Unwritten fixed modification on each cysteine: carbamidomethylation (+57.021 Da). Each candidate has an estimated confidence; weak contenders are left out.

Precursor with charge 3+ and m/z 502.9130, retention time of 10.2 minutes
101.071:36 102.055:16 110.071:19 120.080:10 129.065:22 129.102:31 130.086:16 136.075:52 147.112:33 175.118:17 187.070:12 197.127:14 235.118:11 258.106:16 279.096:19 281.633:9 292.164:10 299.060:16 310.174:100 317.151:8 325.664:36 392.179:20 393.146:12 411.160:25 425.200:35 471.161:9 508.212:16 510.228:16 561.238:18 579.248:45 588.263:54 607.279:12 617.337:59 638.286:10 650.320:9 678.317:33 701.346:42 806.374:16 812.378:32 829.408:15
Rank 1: APHN(+0.98)SAVQIYDYK
Estimated probability: 90%
Monoisotopic mass: 1505.7151 Da
Bonds covered: 8 of 12
Source protein: Major vault protein alpha (mvpA, P34118)
Residues: 447-459
Species: Dictyostelium discoideum
Precursor neutral mass: 1505.717 Da
Ions assigned: 310.174 -> y2, 588.263 -> y4, 136.075 -> immonium Y, 579.248 -> b6, 701.346 -> y5, 101.071 -> immonium Q, 425.200 -> y3, 678.317 -> b7, 147.112 -> y1, 812.378 -> y6-NH3, 129.102 -> y1-H2O, 411.160 -> internal HN(+0.98)SA, 392.179 -> internal IYD, 279.096 -> internal YD, 110.071 -> immonium H, 561.238 -> b6-H2O, 130.086 -> y1-NH3, 508.212 -> b5, 806.374 -> b8, 829.408 -> y6, 607.279 -> internal PHN(+0.98)SAV, 235.118 -> internal PH, 292.164 -> y2-H2O, 650.320 -> a7

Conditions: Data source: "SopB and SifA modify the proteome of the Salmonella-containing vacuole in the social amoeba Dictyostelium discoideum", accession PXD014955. Organisms in this study: Dictyostelium discoideum and Salmonella enterica subsp. enterica serovar Typhimurium str. 14028S. The study asks how the Salmonella Typhimurium effectors SopB and SifA remodel the Salmonella-containing vacuole in the amoeba Dictyostelium discoideum. Fractions enriched in the vacuoles were isolated from amoebae infected with wild-type, sopB or sifA bacteria and analysed by gel-fractionated shotgun proteomics. Conditions of this sample: fraction: gel slice 3. Peptides were generated by digestion with trypsin. The spectra come from Q Exactive, and fragmentation was by HCD.